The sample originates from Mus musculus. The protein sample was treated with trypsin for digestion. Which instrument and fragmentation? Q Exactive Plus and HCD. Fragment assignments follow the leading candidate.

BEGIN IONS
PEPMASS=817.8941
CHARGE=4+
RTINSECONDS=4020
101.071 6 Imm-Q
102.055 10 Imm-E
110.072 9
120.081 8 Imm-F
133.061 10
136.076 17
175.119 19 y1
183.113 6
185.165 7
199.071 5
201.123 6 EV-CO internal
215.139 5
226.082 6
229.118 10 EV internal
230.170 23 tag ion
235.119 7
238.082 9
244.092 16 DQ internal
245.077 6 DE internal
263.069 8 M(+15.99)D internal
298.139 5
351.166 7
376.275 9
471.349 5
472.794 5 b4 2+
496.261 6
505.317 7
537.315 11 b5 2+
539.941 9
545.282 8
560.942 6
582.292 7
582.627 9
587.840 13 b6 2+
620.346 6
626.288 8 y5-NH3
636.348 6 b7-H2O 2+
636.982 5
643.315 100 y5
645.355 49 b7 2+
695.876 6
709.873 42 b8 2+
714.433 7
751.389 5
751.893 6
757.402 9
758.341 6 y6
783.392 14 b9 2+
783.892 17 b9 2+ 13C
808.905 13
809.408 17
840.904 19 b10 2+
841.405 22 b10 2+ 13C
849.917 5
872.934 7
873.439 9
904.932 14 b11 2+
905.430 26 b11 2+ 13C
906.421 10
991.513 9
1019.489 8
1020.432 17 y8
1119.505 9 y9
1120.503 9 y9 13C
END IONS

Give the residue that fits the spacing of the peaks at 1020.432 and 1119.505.
The interval measures 99.073 and matches valine (V), residue mass 99.068.

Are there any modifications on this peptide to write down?
Yes, it has a TMT 6/10/11-plex tag on the N-terminus, a TMT 6/10/11-plex tag on K1 and oxidation on M9.

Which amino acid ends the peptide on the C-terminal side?
R, arginine.

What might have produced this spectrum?
  (+229.16)-K(+229.16)EVEETDEM(+15.99)DQVELVDFDPNQER (0.99)

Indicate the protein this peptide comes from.
DnaJ homolog subfamily A member 1 (Dnaja1, P63037), residues 350 to 372.

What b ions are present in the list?
b4, b5, b6, b7, b8, b9, b10 and b11.